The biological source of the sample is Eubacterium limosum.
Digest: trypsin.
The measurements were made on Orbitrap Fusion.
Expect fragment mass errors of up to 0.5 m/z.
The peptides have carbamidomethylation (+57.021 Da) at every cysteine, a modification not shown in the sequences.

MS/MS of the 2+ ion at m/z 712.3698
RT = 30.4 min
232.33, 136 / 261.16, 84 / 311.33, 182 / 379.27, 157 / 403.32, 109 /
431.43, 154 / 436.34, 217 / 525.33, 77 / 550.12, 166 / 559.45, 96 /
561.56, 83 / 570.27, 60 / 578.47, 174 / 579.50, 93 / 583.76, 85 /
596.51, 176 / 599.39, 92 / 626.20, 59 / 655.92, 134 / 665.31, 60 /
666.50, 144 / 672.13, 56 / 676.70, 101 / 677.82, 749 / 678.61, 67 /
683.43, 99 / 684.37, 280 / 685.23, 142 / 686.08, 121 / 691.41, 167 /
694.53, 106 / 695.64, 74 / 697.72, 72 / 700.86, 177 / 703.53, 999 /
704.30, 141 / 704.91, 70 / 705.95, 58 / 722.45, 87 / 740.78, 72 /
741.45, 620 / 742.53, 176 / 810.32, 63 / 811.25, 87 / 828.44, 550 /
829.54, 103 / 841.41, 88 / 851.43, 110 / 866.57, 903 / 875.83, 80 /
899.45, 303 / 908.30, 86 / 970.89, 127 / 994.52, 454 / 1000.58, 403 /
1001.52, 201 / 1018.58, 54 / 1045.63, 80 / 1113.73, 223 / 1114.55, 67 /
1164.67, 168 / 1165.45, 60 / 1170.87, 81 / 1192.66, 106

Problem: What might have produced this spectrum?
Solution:
1. NPVLTASGTFGFGR (99%)

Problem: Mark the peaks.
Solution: y2 (232.33), b3 (311.33), y3 (379.27), y4 (436.34), b5 (525.33), b6-H2O (578.47), b6 (596.51), b7-H2O (665.31), b7-NH3 or y6-H2O (666.50), b7 (683.43), y6 (684.37), y6 13C (685.23), prec-H2O 2+ (703.53), b8-H2O (722.45), y7 (741.45), y7 13C (742.53), y8-H2O (810.32), y8 (828.44), y8 13C (829.54), b9 (841.41), y9 (899.45), y10 (1000.58), y10 13C (1001.52), b11 (1045.63), y11 (1113.73), y11 13C (1114.55), a12 (1164.67), b12 (1192.66)

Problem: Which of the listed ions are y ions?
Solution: y2, y3, y4, y6, y7, y8, y9, y10 and y11.

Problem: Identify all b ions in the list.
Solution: b3, b5, b6, b7, b9, b11 and b12.

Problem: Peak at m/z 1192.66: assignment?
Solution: The identity of the m/z 1192.66 peak is b12: the first 12 residues (NPVLTASGTFGF), charge 1+.